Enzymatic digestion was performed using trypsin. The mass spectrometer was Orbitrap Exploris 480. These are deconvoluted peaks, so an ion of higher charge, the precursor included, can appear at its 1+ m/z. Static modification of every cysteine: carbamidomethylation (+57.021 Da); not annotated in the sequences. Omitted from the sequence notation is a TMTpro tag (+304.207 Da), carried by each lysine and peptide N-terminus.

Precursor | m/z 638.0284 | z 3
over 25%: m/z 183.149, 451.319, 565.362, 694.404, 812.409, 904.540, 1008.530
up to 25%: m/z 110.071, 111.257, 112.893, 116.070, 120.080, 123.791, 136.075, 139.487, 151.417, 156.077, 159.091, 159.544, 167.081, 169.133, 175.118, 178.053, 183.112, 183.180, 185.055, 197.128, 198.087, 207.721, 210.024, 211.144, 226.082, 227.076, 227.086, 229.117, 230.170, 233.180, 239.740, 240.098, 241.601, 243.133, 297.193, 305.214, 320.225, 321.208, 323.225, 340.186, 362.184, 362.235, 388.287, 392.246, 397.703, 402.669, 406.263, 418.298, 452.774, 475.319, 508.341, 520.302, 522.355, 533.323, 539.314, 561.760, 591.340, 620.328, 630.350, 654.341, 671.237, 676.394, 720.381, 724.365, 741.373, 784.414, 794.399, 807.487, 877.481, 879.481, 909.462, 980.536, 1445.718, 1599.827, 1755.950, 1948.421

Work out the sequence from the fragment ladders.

The precursor sits at m/z 638.0284 with charge 3+, so the neutral mass is 1911.063 Da.

Here is the y series, read from the C-terminus and starting from water plus a proton (19.018):
y1 451.319: +432.301 = K(+304.21)
y2 508.341: +57.022 = G
y3 565.362: +57.021 = G
y4 694.404: +129.042 = E
y5 807.487: +113.083 = L/I
y6 904.540: +97.053 = P
Subtract the last y ion from the whole peptide (MH+): 1007.53 = residues not identified by this step

b series, reading in from the N-terminus, initial value a proton (1.007):
b1 392.246: +391.239 = S with the terminal +304.21
b2 539.314: +147.068 = F
b3 654.341: +115.027 = D
b4 741.373: +87.032 = S
b5 812.409: +71.036 = A
b6 909.462: +97.053 = P
b7 1008.530: +99.068 = V

Result: SFDSAPVPIEGGK, 1911.060 Da (calculated). Telling L from I takes more than these masses.

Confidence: very high
Annotated peaks:
120.080,immonium F
169.133,internal PV-28
183.149,internal PI-28
197.128,internal PV
211.144,internal PI
243.133,internal IE
305.214,tag ion
340.186,internal PIE
392.246,b1
451.319,y1
452.774,y6^2
508.341,y2
539.314,b2
565.362,y3
654.341,b3
676.394,y4-18
694.404,y4
741.373,b4
784.414,a5
794.399,b5-18
807.487,y5
812.409,b5
904.540,y6
909.462,b6
980.536,a7
1008.530,b7